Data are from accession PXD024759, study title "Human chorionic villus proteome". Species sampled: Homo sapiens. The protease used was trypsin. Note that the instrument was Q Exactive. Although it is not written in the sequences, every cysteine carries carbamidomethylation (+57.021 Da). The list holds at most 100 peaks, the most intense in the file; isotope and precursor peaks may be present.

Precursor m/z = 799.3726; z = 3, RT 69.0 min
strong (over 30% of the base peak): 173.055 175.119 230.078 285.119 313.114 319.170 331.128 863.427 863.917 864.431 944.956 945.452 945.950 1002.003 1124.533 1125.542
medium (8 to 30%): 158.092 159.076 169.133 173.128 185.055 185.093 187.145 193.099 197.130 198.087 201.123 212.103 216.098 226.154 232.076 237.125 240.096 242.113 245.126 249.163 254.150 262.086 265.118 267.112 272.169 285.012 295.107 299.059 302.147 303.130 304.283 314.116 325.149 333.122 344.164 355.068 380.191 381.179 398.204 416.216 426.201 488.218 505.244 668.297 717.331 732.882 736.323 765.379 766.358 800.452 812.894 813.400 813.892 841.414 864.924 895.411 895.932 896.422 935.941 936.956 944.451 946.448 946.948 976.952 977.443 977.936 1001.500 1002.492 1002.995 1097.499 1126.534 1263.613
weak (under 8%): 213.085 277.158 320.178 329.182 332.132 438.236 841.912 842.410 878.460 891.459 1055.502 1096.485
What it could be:
1. N(+0.98)GGTLYTCALRPM(+15.99)YIYGEGSR (prob. 0.98)
Molecular formula: C103H158N28O34S2
Matched intensity: 49%
Taxon: Homo sapiens
Assigned peaks: y16-CH4SO++ 13C = 945.452, y16-CH4SO++ = 944.956, b4-H2O+ = 313.114, y15-CH4SO++ = 863.427, y10-CH4SO+ = 1124.533, y16-CH4SO++ 13C2 = 945.950, y1+ = 175.119, y3+ = 319.170, y10-CH4SO+ 13C = 1125.542, b2+ = 173.055, b3+ = 230.078, b4+ = 331.128, b5-H2O+ = 426.201, y16-CH4SO++ 13C3 = 946.448, y1-NH3+ = 158.092, y4-NH3++ = 216.098, y15++ = 895.411, internal-TCA = 333.122, y6+ = 668.297, y8+ = 944.451, y5+ = 505.244, b4-H2O+ 13C = 314.116, y3-NH3+ = 302.147, y2-NH3+ = 245.126, a4+ = 303.130, y16++ = 976.952, y5-NH3+ = 488.218, internal-GGTL = 329.182, b4+ 13C = 332.132